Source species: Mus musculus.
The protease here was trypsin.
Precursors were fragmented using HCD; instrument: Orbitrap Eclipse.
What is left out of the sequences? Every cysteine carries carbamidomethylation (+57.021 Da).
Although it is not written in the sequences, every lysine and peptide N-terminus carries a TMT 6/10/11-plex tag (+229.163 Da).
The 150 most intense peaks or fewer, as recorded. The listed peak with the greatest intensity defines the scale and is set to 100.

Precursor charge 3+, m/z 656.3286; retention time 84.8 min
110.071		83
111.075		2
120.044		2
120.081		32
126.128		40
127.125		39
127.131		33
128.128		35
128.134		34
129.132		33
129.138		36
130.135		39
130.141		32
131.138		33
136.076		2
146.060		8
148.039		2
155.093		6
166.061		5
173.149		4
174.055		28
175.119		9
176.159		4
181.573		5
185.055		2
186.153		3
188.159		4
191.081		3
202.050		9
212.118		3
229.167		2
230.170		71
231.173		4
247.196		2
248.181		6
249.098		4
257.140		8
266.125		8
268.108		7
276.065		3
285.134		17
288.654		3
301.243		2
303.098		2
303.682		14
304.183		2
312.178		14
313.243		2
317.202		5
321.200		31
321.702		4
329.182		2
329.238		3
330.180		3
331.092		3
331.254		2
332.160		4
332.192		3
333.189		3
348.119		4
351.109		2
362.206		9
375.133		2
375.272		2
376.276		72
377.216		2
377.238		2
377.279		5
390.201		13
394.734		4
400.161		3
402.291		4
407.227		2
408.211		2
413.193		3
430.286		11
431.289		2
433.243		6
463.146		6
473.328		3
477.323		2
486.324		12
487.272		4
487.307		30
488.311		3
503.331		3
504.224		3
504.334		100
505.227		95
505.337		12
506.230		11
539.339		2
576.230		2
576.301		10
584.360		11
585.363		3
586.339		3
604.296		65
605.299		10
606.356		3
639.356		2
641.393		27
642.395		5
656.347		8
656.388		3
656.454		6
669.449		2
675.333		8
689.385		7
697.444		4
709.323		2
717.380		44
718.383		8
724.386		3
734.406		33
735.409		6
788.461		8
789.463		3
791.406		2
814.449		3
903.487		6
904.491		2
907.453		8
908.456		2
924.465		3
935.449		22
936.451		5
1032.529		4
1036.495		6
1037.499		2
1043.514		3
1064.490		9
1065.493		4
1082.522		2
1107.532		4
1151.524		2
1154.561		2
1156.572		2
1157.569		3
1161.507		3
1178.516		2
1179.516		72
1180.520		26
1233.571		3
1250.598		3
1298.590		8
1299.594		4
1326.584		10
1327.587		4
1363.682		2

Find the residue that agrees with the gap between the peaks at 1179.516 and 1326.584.
The residue mass of phenylalanine (F) is 147.068, which matches the gap of 147.068.

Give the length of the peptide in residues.
It has 11 residues.

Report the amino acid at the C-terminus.
K, lysine.

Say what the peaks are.
ion	m/z
y1 +K	376.276
y2 +Q	504.334
y3 +H	641.393
y3²⁺	321.200
y4 +F	788.461
y4²⁺	394.734
y5 +D	903.487
y6 +E	1032.529
y7 +W[Dioxidation]	1250.598
y8 +L	1363.682
b1 +C	390.201
b2 +D	505.227
b3 +V	604.296
b4 +L	717.380
b5 +W[Dioxidation]	935.449
b6 +E	1064.490
b7 +D	1179.516
b8 +F	1326.584
y2-H2O	486.324
y2-NH3	487.307
y7-NH3	1233.571
b7-H2O	1161.507
a1	362.206
a3	576.301
a4	689.385
a5	907.453
a6	1036.495
a7	1151.524
a8	1298.590
internal FH-CO	257.140
internal HQ	266.125
internal FH	285.134
internal LW[Dioxidation]	332.160
internal W[Dioxidation]E	348.119
internal DFH	400.161
internal FHQ	413.193
internal W[Dioxidation]ED	463.146
internal LW[Dioxidation]ED	576.230
imm H	110.071
imm F	120.081
whole tag	230.170
reporter ion	126.128
reporter ion	127.125
reporter ion	127.131
reporter ion	128.128
reporter ion	128.134
reporter ion	129.132
reporter ion	129.138
reporter ion	130.135
reporter ion	130.141
reporter ion	131.138
imm H isotope	111.075
whole tag isotope	231.173
y3²⁺ isotope	321.702
y1 isotope	377.279
y2-NH3 isotope	488.311
y2 isotope	505.337
b2 isotope	506.230
b3 isotope	605.299
y3 isotope	642.395
b4 isotope	718.383
y4 isotope	789.463
y5 isotope	904.491
a5 isotope	908.456
b5 isotope	936.451
a6 isotope	1037.499
b6 isotope	1065.493
b7 isotope	1180.520
a8 isotope	1299.594
b8 isotope	1327.587

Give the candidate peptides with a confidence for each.
CDVLW[Dioxidation]EDFHQK [very likely]

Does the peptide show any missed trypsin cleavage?
No missed cleavages.

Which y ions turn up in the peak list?
y1, y2, y3, y4, y5, y6, y7 and y8.